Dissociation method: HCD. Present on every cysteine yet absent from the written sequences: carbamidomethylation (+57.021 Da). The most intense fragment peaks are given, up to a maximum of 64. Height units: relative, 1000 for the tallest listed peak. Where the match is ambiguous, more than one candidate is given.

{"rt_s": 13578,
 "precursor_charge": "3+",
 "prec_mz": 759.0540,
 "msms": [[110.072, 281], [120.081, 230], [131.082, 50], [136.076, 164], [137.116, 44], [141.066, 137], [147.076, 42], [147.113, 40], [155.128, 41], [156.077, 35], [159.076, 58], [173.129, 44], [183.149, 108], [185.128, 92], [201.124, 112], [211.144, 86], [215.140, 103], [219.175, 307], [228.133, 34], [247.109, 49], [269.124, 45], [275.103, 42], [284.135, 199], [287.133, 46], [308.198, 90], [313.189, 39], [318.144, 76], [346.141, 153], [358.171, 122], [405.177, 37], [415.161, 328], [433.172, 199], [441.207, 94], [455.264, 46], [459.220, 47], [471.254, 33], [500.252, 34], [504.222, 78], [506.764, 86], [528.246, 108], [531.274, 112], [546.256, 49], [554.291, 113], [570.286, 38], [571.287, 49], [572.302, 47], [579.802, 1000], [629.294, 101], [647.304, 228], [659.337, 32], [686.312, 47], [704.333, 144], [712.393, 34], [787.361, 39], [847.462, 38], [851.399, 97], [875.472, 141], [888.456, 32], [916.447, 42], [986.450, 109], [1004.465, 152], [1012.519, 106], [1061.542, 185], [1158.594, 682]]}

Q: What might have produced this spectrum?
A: (pyro)-QYASLTGTQALPPLFSLGYHQ, almost certain

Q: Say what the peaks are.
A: 579.802: y10++; 1158.594: y10+; 415.161: b4-H2O+; 110.072: imm H; 120.081: imm F; 647.304: b6+; 433.172: b4+; 284.135: y2+; 1061.542: y9+; 136.076: imm Y; 346.141: b3+; 1004.465: b10+; 704.333: b7+; 141.066: int(AS-H2O); 358.171: int(GTQA); 531.274: y9++; 201.124: int(SL); 986.450: b10-H2O+; 528.246: b5-H2O+; 183.149: int(LP-CO); 215.140: int(LT); 629.294: b6-H2O+; 851.399: y7+; 185.128: int(AL); 308.198: int(LPP); 211.144: int(LP); 504.222: y4+; 318.144: a3+; 159.076: int(AS); 131.082: int(AS-CO); 546.256: b5+; 571.287: y10-NH3++; 247.109: a2+; 686.312: b7-H2O+; 455.264: int(PPLF); 287.133: int(GTQ); 269.124: int(GTQ-H2O); 173.129: int(SL-CO); 147.076: y1+; 275.103: b2+; 787.361: b8-H2O+; 313.189: int(QAL); 405.177: a4+